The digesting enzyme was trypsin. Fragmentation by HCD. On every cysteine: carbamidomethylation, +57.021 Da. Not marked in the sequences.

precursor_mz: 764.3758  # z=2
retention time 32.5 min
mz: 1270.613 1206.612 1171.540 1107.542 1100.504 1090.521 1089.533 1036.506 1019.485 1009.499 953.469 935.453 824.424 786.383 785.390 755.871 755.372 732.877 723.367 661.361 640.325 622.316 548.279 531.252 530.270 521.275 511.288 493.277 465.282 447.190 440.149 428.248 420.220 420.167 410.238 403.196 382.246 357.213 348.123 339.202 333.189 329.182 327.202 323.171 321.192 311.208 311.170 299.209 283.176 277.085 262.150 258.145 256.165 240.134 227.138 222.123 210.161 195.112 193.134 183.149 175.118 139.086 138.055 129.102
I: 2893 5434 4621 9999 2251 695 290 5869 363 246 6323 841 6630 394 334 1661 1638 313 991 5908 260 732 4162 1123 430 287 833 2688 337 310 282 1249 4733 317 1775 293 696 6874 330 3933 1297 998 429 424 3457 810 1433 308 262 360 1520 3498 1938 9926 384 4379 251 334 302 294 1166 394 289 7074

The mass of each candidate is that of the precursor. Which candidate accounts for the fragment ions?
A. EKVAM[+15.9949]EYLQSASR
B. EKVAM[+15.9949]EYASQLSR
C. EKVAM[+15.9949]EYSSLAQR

A
b and y ions with a match: 14 for A, 11 for B and 10 for C.

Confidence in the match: near certain, 99%
Peak assignments:
y10-CH4SO	1107.54
b2-H2O	240.13
b3	357.21
y7	824.42
y8	953.47
y6	661.36
y9-CH4SO	1036.51
y11-CH4SO	1206.61
y4	420.22
y10	1171.54
y5	548.28
b3-H2O	339.20
b2	258.15
y11	1270.61
y9	1100.50
b4-H2O	410.24
p-NH3++	755.87
p-H2O++	755.37
y2	262.15
internal LQS-H2O	311.17
y3	333.19
b4	428.25
y1	175.12
y5-NH3	531.25
internal LQS	329.18
y8-H2O	935.45
b5-CH4SO	511.29
b9-H2O	1090.52
y5-H2O	530.27
internal M[+15.9949]E	277.09
internal AM[+15.9949]E	348.12
internal VAM[+15.9949]E	447.19
internal KVA	299.21
y4-NH3	403.20
internal M[+15.9949]EY	440.15
b6-CH4SO	640.33